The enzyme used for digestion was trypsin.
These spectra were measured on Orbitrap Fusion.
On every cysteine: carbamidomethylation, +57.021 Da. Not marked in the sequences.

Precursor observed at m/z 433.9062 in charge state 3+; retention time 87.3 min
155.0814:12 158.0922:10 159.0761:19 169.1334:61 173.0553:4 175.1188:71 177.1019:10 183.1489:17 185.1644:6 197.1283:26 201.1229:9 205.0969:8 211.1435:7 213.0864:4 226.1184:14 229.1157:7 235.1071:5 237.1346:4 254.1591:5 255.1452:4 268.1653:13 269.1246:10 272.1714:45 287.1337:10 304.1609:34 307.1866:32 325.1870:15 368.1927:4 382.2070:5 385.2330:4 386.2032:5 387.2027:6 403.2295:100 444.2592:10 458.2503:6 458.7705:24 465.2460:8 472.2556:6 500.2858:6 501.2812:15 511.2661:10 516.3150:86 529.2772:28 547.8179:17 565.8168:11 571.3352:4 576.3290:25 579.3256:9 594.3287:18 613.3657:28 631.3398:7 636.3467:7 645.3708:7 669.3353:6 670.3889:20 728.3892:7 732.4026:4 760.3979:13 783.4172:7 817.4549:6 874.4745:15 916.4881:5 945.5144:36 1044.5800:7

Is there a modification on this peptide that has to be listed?
No reportable modification.

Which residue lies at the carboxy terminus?
R, arginine.

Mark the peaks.
175.1188 y1 +R
304.1609 y2 +E
403.2295 y3 +V
516.3150 y4 +L
613.3657 y5 +P
307.1866 y5^2
670.3889 y6 +G
817.4549 y7 +F
874.4745 y8 +G
945.5144 y9 +A
1044.5800 y10 +V
159.0761 b2 +GT
158.0922 y1-17
287.1337 y2-17
386.2032 y3-17
465.2460 b6-18
669.3353 b8-18
155.0814 internal GP
169.1334 internal PV-28
177.1019 internal GF-28
183.1489 internal PL-28
197.1283 internal PV
201.1229 internal VE-28
205.0969 internal GF
211.1435 internal PL
229.1157 internal VE
268.1653 internal PVA
325.1870 internal PVAG
472.2556 internal PVAGF
529.2772 internal PVAGFG

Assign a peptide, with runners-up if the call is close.
GTPVAGFGPLVER
Match confidence: 0.99

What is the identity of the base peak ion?
m/z 403.2295 represents y3, namely the last 3 residues (VER), charge 1+.

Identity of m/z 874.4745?
The ion y8 accounts for m/z 874.4745: the last 8 residues (GFGPLVER), charge 1+.

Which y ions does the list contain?
y1, y2, y3, y4, y5, y6, y7, y8, y9 and y10.

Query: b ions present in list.
b2.